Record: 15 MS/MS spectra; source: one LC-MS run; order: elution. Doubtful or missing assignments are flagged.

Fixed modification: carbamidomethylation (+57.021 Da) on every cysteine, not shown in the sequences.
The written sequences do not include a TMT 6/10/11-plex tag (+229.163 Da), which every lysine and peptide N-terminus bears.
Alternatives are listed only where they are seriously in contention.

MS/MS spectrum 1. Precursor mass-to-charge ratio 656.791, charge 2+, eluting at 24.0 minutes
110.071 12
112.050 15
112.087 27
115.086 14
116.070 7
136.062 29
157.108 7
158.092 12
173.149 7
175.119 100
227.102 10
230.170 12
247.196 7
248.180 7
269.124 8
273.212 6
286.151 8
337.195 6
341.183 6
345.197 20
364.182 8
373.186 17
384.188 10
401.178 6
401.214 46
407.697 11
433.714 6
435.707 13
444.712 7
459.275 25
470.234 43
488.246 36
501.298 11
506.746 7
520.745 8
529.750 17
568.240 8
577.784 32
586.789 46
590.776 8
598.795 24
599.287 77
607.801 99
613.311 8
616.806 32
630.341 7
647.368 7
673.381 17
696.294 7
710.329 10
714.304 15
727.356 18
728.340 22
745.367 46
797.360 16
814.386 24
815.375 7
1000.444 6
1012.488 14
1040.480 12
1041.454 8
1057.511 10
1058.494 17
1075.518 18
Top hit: DREDS[Phospho]PER (secure, 99%)
Intensity explained: 51%
Precursor neutral mass: 1311.567 Da
Peak labels:
- imm. R-NH3, 112.087
- y1-H2O, 157.108
- y1-NH3, 158.092
- y1, 175.119
- int(PE), 227.102
- tag ion, 230.170
- y2-H2O, 286.151
- b1, 345.197
- b4-H2O(2+), 364.182
- b4(2+), 373.186
- y3-NH3, 384.188
- int(RED), 401.178
- y3, 401.214
- b5-H3PO4(2+), 407.697
- y7-H3PO4(2+), 435.707
- y4-H3PO4, 470.234
- b2, 501.298
- b7-H3PO4(2+), 520.745
- parent-H3PO4(2+), 607.801
- b3-NH3, 613.311
- b3, 630.341
- y6-H3PO4, 714.304
- b4-H2O, 727.356
- b4-NH3, 728.340
- b4, 745.367
- b5-H3PO4, 814.386
- b7-H3PO4, 1040.480

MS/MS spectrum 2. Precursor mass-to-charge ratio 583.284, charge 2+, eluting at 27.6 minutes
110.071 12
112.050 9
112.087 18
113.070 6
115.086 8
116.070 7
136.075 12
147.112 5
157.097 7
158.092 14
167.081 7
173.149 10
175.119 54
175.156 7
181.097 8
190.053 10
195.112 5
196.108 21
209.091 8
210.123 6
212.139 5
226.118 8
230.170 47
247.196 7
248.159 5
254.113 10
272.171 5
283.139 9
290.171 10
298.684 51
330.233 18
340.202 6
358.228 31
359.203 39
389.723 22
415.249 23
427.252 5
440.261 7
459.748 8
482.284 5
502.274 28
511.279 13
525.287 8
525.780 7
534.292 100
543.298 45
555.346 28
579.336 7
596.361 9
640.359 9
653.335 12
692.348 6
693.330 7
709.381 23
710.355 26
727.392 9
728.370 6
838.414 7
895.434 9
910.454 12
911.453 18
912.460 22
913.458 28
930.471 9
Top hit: QGPAGS[Phospho]PSR (probable, 95%)
Intensity explained: 43%
Precursor neutral mass: 1164.553 Da
Peak labels:
- imm. R-NH3, 112.087
- y1-NH3, 158.092
- y1, 175.119
- int(GPA), 226.118
- tag ion, 230.170
- int(GPAG), 283.139
- a1, 330.233
- b1, 358.228
- y3, 359.203
- b2, 415.249
- parent-H3PO4(2+), 534.292
- b5, 640.359
- y7-H3PO4, 653.335
- b6-H3PO4, 709.381
- y8-H3PO4, 710.355

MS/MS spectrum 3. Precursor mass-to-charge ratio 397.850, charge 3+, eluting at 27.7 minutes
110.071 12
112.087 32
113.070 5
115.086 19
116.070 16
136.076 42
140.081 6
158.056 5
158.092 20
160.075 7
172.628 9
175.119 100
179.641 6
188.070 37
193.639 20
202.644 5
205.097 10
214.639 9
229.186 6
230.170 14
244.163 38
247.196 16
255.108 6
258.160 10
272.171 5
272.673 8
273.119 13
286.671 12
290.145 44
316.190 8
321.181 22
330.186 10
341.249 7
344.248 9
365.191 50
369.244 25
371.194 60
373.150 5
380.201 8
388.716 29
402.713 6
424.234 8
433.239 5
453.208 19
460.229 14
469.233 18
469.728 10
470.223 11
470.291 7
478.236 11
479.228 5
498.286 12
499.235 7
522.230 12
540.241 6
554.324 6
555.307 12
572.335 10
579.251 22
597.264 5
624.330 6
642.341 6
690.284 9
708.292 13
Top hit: REGS[Phospho]YDR (secure, 99%)
Intensity explained: 50%
Precursor neutral mass: 1190.528 Da
Peak labels:
- imm. R-NH3, 112.087
- imm. Y, 136.076
- y1-NH3, 158.092
- y1, 175.119
- b1(2+), 193.639
- tag ion, 230.170
- b2(2+), 258.160
- y2-NH3, 273.119
- b3(2+), 286.671
- y2, 290.145
- b4-H3PO4(2+), 321.181
- parent-H3PO4(3+), 365.191
- b5-H3PO4(2+), 402.713
- y3, 453.208
- b6-H3PO4(2+), 460.229
- b2-NH3, 498.286
- y4-H3PO4, 522.230
- b3-H2O, 554.324
- b3-NH3, 555.307
- b3, 572.335
- y5-H3PO4, 579.251
- y6-H3PO4, 708.292

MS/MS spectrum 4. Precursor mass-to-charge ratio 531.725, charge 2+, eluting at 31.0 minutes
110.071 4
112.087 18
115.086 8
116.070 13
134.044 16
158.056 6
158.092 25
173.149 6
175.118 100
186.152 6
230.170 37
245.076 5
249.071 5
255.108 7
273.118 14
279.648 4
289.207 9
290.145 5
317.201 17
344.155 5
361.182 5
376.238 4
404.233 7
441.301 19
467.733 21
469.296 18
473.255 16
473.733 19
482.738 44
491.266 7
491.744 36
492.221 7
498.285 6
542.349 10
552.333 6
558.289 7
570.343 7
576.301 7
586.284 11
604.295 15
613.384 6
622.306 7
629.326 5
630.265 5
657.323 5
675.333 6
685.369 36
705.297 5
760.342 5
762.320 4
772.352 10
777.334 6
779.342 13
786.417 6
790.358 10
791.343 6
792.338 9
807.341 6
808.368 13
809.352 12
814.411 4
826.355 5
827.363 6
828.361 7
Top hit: SSS[Phospho]MADR (probable, 85%)
Intensity explained: 44%
Precursor neutral mass: 1061.435 Da
Peak labels:
- imm. R-NH3, 112.087
- y1-NH3, 158.092
- y1, 175.118
- tag ion, 230.170
- y2-NH3, 273.118
- a1, 289.207
- y2, 290.145
- b1, 317.201
- y3-NH3, 344.155
- y3, 361.182
- a2, 376.238
- b2, 404.233
- b3-H3PO4, 473.255
- parent-H3PO4(2+), 482.738
- y4, 492.221
- b4-H3PO4, 604.295
- b5-H3PO4, 675.333
- b6-H3PO4, 790.358

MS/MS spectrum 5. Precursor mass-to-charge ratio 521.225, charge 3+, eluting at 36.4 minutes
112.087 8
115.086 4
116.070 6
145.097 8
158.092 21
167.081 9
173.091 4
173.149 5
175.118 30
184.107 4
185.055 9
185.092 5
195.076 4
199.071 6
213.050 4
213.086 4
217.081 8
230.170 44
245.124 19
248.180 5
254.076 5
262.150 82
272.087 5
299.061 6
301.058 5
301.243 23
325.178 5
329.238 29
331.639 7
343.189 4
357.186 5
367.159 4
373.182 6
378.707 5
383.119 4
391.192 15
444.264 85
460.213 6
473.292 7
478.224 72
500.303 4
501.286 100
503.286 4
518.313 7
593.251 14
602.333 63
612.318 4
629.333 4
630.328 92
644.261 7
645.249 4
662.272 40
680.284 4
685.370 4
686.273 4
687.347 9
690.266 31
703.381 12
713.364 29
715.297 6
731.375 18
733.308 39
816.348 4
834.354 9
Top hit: VDGETAS[Phospho]DSESR (secure, 99%)
Intensity explained: 82%
Precursor neutral mass: 1560.653 Da
Peak labels:
- imm. R-NH3, 112.087
- int(TA-CO), 145.097
- y1-NH3, 158.092
- int(TA), 173.091
- y1, 175.118
- int(SE-H2O), 199.071
- int(SE), 217.081
- tag ion, 230.170
- y2-NH3, 245.124
- y2, 262.150
- a1, 301.243
- b1, 329.238
- y6-H3PO4(2+), 331.639
- y7-H3PO4(2+), 367.159
- y3-H2O, 373.182
- y3, 391.192
- b2, 444.264
- y4-H2O, 460.213
- a3, 473.292
- y4, 478.224
- b3, 501.286
- y5, 593.251
- a4, 602.333
- b4-H2O, 612.318
- b4, 630.328
- y6-H3PO4, 662.272
- a5, 703.381
- b5-H2O, 713.364
- b5, 731.375
- y7-H3PO4, 733.308
- y8-H3PO4, 834.354

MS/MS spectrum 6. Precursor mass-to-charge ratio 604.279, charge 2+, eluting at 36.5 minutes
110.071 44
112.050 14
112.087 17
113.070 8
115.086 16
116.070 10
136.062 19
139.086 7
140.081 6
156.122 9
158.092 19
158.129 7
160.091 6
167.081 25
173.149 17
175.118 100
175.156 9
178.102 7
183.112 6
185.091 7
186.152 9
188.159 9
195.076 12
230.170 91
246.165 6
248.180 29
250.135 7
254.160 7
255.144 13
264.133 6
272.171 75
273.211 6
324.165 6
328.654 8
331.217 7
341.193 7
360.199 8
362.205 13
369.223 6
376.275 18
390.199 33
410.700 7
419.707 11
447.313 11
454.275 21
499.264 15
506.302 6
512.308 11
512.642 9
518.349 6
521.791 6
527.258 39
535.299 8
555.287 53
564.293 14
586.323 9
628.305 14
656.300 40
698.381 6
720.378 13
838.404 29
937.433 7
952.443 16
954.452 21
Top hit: CHELS[Phospho]PR (secure, 99%)
Intensity explained: 59%
Precursor neutral mass: 1206.543 Da
Peak labels:
- imm. H, 110.071
- imm. R-NH3, 112.087
- y1-NH3, 158.092
- y1, 175.118
- tag ion, 230.170
- y2-H2O, 254.160
- y2-NH3, 255.144
- y2, 272.171
- y3-H3PO4, 341.193
- a1, 362.205
- b1, 390.199
- b5-H3PO4(2+), 419.707
- y4-H3PO4, 454.275
- a2, 499.264
- b2, 527.258
- parent-H3PO4(2+), 555.287
- a3, 628.305
- b3, 656.300
- y6-H3PO4, 720.378
- b5-H3PO4, 838.404

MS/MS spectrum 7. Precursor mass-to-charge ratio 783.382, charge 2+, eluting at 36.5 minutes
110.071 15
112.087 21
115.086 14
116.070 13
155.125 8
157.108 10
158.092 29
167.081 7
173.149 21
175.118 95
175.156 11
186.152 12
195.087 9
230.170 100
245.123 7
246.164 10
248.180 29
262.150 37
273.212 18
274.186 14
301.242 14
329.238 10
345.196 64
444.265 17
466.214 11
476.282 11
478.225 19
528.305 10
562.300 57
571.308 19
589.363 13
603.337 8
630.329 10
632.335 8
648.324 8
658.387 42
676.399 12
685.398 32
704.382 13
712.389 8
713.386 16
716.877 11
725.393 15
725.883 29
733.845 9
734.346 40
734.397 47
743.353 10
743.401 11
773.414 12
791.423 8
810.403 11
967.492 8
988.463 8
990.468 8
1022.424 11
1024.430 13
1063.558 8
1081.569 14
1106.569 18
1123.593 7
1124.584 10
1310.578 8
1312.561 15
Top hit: VDGEIS[Phospho]ASHVSR (favoured, 65%); or VDGEISAS[Phospho]HVSR (outside chance, 35%)
Precursor neutral mass: 1564.749 Da
Peak labels (best match):
- imm. H, 110.071
- imm. R-NH3, 112.087
- y1-H2O, 157.108
- y1-NH3, 158.092
- y1, 175.118
- tag ion, 230.170
- y2-NH3, 245.123
- y2, 262.150
- a1, 301.242
- b1, 329.238
- b2, 444.265
- b4, 630.329
- y9-H3PO4, 967.492

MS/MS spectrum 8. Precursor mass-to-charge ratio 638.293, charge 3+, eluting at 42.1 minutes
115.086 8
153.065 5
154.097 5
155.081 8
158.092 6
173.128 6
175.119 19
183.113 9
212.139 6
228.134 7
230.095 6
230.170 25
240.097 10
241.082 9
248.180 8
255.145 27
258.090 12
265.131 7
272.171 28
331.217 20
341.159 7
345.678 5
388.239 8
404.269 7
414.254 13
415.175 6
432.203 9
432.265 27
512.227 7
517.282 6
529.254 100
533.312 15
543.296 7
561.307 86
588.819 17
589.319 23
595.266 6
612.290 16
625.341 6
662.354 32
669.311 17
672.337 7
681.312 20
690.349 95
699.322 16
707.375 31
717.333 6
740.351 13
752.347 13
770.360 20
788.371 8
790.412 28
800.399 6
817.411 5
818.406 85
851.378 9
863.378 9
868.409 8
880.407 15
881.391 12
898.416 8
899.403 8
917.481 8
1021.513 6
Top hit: TTEEQVQAST[Phospho]PCPR (probable, 95%)
Intensity explained: 69%
Precursor neutral mass: 1911.857 Da
Peak labels:
- y1-NH3, 158.092
- y1, 175.119
- int(QV), 228.134
- int(PC-CO), 230.095
- tag ion, 230.170
- y2-NH3, 255.145
- int(PC), 258.090
- y4(2+), 265.131
- y2, 272.171
- b1, 331.217
- a2, 404.269
- b2-H2O, 414.254
- y3-NH3, 415.175
- y3, 432.203
- b2, 432.265
- y4-NH3, 512.227
- y4, 529.254
- a3, 533.312
- b3-H2O, 543.296
- b3, 561.307
- y5-H3PO4, 612.290
- a4, 662.354
- b4-H2O, 672.337
- b4, 690.349
- y6-H3PO4, 699.322
- y7-H3PO4, 770.360
- a5, 790.412
- b5-H2O, 800.399
- b5, 818.406
- y8-H3PO4, 898.416
- b6, 917.481

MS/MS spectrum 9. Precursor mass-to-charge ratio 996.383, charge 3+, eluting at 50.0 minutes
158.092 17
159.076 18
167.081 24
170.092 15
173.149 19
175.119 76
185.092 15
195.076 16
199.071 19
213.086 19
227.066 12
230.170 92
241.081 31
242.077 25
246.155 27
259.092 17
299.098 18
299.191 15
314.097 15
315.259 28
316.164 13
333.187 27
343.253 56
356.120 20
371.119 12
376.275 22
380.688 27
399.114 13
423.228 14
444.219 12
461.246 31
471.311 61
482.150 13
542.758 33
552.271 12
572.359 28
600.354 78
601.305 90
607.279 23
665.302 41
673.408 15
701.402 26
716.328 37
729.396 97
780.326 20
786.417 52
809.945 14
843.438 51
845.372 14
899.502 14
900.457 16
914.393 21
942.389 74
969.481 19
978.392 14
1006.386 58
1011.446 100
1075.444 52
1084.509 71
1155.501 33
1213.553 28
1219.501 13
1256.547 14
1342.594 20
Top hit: LQEEGGGS[Phospho]DEEETGSPS[Phospho]EDGM[Oxidation]QSAR (probable, 95%)
Intensity explained: 65%
Precursor neutral mass: 2986.127 Da
Peak labels:
- y1-NH3, 158.092
- int(TG), 159.076
- int(SP-H2O), 167.081
- y1, 175.119
- int(SP), 185.092
- tag ion, 230.170
- int(EE-H2O), 241.081
- y2, 246.155
- int(EE), 259.092
- a1, 315.259
- y3-NH3, 316.164
- y3, 333.187
- b1, 343.253
- y4-NH3, 444.219
- y4, 461.246
- b2, 471.311
- a3, 572.359
- b3, 600.354
- y6-CH4SO, 601.305
- y6, 665.302
- a4, 701.402
- y7-CH4SO, 716.328
- b4, 729.396
- y7, 780.326
- b5, 786.417
- b6, 843.438
- y8-CH4SO, 845.372
- b7, 900.457
- b8-H3PO4, 969.481
- y9-H3PO4, 978.392
- y10-H3PO4, 1075.444
- b9-H3PO4, 1084.509
- b10-H3PO4, 1213.553
- y12-H3PO4, 1219.501
- b11-H3PO4, 1342.594

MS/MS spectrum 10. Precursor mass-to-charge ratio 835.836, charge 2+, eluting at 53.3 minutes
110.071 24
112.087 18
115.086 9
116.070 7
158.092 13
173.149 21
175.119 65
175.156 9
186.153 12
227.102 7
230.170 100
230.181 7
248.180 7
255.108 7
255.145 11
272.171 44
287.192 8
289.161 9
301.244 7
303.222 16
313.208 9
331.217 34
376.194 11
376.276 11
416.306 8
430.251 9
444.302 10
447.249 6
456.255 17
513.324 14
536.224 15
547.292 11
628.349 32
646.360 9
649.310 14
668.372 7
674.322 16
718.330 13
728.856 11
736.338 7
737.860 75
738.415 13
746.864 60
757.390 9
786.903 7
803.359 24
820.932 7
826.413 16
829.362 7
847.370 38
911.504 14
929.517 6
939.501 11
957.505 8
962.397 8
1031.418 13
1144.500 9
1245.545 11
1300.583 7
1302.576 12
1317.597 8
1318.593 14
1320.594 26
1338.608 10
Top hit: TLS[Phospho]DES[Phospho]ICSNR (secure, 99%)
Intensity explained: 40%
Precursor neutral mass: 1669.657 Da
Peak labels:
- imm. R-NH3, 112.087
- y1-NH3, 158.092
- y1, 175.119
- tag ion, 230.170
- y2, 289.161
- a1, 303.222
- b1, 331.217
- y3, 376.194
- a2, 416.306
- b2, 444.302
- b3-H3PO4, 513.324
- y4, 536.224
- b4-H3PO4, 628.349
- y5, 649.310
- y6-H3PO4, 718.330
- b5-H3PO4, 757.390
- y7-H3PO4, 847.370
- y8-H3PO4, 962.397

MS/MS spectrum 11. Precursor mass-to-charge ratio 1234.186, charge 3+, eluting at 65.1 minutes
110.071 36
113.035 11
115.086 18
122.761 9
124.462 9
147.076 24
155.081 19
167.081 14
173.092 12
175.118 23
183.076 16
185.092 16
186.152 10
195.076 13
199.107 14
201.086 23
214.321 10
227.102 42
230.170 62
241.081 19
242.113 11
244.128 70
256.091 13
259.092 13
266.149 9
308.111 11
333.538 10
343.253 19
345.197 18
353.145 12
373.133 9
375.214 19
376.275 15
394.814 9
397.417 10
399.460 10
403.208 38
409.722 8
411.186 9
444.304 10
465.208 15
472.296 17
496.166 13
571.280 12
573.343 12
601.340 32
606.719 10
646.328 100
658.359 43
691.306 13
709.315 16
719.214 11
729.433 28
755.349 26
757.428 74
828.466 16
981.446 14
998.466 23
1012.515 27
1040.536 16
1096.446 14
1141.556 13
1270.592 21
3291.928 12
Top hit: LEEGVAS[Phospho]DEEAEEAQPGSGPSPEPEGS[Phospho]PPAHPQ (probable, 90%)
Intensity explained: 68%
Precursor neutral mass: 3699.536 Da
Peak labels:
- imm. H, 110.071
- y1, 147.076
- int(PG), 155.081
- int(PS-H2O), 167.081
- int(EA-CO), 173.092
- int(EA-H2O), 183.076
- int(PS), 185.092
- int(EA), 201.086
- y2-NH3, 227.102
- tag ion, 230.170
- int(EE-H2O), 241.081
- int(PGS), 242.113
- y2, 244.128
- int(EE), 259.092
- int(PPA), 266.149
- b1, 343.253
- int(PPAH), 403.208
- int(PSPE), 411.186
- a2, 444.304
- b2, 472.296
- a3, 573.343
- b3, 601.340
- y6, 646.328
- b4, 658.359
- a5, 729.433
- b5, 757.428
- b6, 828.466
- y10-H3PO4, 998.466
- b8-H3PO4, 1012.515
- y10, 1096.446
- b9-H3PO4, 1141.556
- b10-H3PO4, 1270.592

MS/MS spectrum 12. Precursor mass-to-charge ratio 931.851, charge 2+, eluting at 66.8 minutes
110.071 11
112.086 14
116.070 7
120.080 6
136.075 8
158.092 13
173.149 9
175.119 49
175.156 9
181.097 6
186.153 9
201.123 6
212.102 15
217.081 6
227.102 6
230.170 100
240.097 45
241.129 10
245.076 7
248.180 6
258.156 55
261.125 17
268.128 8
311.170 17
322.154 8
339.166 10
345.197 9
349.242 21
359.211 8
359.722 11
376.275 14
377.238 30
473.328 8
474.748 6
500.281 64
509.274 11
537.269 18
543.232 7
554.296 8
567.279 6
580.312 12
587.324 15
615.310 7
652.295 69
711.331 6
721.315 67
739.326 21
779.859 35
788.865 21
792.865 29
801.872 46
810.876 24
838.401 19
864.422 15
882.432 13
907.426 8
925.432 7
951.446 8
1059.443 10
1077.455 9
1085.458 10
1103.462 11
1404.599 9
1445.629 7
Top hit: FCDSPT[Phospho]S[Phospho]DLEM[Oxidation]R (favoured, 65%); or FCDS[Phospho]PTS[Phospho]DLEM[Oxidation]R (outside chance, 20%); or FCDS[Phospho]PT[Phospho]SDLEM[Oxidation]R (outside chance, 15%)
Precursor neutral mass: 1861.687 Da
Peak labels (best match):
- imm. R-NH3, 112.086
- imm. F, 120.080
- y1-NH3, 158.092
- y1, 175.119
- tag ion, 230.170
- y2-CH4SO, 258.156
- y2, 322.154
- a1, 349.242
- b1, 377.238
- y4-CH4SO, 500.281
- a2, 509.274
- b2, 537.269
- y5-CH4SO, 615.310
- b3, 652.295
- a4, 711.331
- b4-H2O, 721.315
- b4, 739.326

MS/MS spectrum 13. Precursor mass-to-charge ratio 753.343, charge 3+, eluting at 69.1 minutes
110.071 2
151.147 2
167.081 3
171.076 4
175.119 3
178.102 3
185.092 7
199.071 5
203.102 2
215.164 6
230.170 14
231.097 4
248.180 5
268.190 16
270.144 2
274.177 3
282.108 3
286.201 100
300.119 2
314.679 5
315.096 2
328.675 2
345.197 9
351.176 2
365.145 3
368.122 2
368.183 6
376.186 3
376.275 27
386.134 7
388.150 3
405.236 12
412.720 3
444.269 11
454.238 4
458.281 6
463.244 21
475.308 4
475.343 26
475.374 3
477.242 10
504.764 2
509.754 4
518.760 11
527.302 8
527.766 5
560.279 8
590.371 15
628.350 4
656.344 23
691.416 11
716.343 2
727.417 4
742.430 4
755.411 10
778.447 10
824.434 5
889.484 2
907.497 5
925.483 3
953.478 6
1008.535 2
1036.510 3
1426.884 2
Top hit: DLS[Phospho]EVS[Phospho]ETTESTDVK (favoured, 70%); or DLS[Phospho]EVSET[Phospho]TESTDVK (outside chance, 25%)
Precursor neutral mass: 2257.007 Da
Peak labels (best match):
- tag ion, 230.170
- b1, 345.197
- y1, 376.275
- b2, 458.281
- y2, 475.343
- b3-H3PO4, 527.302
- y3, 590.371
- b4-H3PO4, 656.344
- y4, 691.416
- b5-H3PO4, 755.411
- y5, 778.447
- y6-H2O, 889.484
- y6, 907.497
- y7, 1008.535

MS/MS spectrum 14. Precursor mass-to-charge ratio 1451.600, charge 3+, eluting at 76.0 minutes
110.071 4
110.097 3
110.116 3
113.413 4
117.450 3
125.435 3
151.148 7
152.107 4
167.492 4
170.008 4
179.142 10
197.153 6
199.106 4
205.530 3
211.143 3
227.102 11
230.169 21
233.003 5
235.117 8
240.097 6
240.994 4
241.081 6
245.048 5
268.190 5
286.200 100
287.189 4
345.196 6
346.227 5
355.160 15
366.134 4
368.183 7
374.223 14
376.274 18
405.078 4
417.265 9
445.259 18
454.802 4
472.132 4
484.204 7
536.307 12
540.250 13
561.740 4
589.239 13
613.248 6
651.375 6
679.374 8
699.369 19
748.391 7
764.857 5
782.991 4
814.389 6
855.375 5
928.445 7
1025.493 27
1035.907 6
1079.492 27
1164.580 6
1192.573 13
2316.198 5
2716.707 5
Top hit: GSAPHS[Phospho]ESDLPEQEEEILGS[Phospho]DDDEQEDPNDYCK (favoured, 65%); or GSAPHSES[Phospho]DLPEQEEEILGS[Phospho]DDDEQEDPNDYCK (outside chance, 20%)
Precursor neutral mass: 4351.778 Da
Peak labels (best match):
- imm. H, 110.071
- tag ion, 230.169
- b1, 287.189
- a2, 346.227
- int(PEQ), 355.160
- b2, 374.223
- y1, 376.274
- a3, 417.265
- b3, 445.259
- int(PEQE), 484.204
- y2, 536.307
- b9-H3PO4(2+), 540.250
- b9(2+), 589.239
- int(PEQEE), 613.248
- a5, 651.375
- b5, 679.374
- y3, 699.369
- b6-H3PO4, 748.391
- y4, 814.389
- y5, 928.445
- y6, 1025.493
- b9-H3PO4, 1079.492
- b10-H3PO4, 1192.573

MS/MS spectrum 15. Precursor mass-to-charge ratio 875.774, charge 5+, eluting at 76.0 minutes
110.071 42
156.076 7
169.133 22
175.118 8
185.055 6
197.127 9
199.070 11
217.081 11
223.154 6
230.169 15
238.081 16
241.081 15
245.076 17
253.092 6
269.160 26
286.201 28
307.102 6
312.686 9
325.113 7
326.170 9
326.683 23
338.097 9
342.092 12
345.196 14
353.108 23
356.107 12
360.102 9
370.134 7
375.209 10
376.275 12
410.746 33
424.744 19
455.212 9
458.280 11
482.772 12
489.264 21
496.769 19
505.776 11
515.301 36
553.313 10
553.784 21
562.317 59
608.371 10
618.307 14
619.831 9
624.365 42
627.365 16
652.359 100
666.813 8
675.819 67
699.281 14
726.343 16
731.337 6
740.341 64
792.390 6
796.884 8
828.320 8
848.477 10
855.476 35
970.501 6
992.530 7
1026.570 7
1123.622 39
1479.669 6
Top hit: DLGHPVEEEDELES[Phospho]GDQEDEDDESEDPGKDLDHI (probable, 85%); or DLGHPVEEEDELESGDQEDEDDES[Phospho]EDPGKDLDHI (outside chance, 10%)
Intensity explained: 75%
Precursor neutral mass: 4373.834 Da
Peak labels (best match):
- imm. H, 110.071
- int(PV-CO), 169.133
- int(PV), 197.127
- int(ES-H2O), 199.070
- int(ES), 217.081
- tag ion, 230.169
- int(ED), 245.076
- int(DH), 253.092
- y2, 269.160
- int(PVE), 326.170
- b4(2+), 326.683
- int(DED-H2O), 342.092
- b1, 345.196
- int(DED), 360.102
- b5(2+), 375.209
- b6(2+), 424.744
- int(PVEE), 455.212
- b2, 458.280
- b7(2+), 489.264
- b3, 515.301
- y8-H2O(2+), 553.313
- b8(2+), 553.784
- y8(2+), 562.317
- b9(2+), 618.307
- y9(2+), 619.831
- a4, 624.365
- int(DPGK), 627.365
- b4, 652.359
- b10-H2O(2+), 666.813
- b10(2+), 675.819
- int(PVEEED), 699.281
- b11-H2O(2+), 731.337
- b11(2+), 740.341
- y12(2+), 792.390
- b12(2+), 796.884
- b6, 848.477
- int(PGKDLD), 855.476
- y7, 1026.570
- y8, 1123.622
- b11, 1479.669

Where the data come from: The specimen is from Homo sapiens. Digestion: trypsin. Data acquired on Q Exactive.